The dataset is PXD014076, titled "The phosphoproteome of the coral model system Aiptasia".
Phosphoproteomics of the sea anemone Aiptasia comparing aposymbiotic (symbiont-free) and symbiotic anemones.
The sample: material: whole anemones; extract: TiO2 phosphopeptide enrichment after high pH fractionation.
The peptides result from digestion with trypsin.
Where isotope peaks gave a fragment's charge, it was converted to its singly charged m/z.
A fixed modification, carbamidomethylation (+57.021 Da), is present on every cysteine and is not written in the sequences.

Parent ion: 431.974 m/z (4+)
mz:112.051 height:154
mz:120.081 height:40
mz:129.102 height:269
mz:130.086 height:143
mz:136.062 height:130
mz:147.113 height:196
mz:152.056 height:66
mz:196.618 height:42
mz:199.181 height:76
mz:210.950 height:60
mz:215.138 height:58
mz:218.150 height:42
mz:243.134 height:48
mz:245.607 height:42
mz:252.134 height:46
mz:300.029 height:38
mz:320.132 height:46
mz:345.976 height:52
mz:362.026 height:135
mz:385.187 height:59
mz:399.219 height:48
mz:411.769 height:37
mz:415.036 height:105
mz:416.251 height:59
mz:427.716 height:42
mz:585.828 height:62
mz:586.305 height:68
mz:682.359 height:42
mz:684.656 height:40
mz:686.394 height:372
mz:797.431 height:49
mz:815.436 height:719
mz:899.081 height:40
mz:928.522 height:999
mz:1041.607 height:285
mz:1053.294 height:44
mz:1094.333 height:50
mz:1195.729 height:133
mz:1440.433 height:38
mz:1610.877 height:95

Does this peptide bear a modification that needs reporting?
The answer is yes: phosphorylation on S3.

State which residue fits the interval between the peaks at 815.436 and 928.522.
The observed gap, 113.086, agrees with the residue mass of leucine or isoleucine (L/I), 113.084.

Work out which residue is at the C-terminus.
K = lysine.

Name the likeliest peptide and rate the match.
KKS(+79.97)MELLENRPTAK
Probability correct: 0.99

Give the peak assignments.
129.10 -> b2^2 | 130.09 -> y1-NH3 | 147.11 -> y1 | 215.14 -> internal EL-CO | 218.15 -> y2 | 243.13 -> internal EL | 385.19 -> b9^3 | 416.25 -> y4 | 427.72 -> precursor-NH3^4 | 585.83 -> y10^2 | 586.31 -> b5-H3PO4 | 686.39 -> y6 | 797.43 -> y7-H2O | 815.44 -> y7 | 928.52 -> y8 | 1041.61 -> y9

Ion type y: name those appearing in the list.
y1, y2, y4, y6, y7, y8, y9 and y10.

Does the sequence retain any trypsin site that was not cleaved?
2 found, after K1 and K2.

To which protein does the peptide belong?
Uncharacterized protein (A0A913XIE3), residues 1086 to 1099; it is shared, with other genes numbering 2.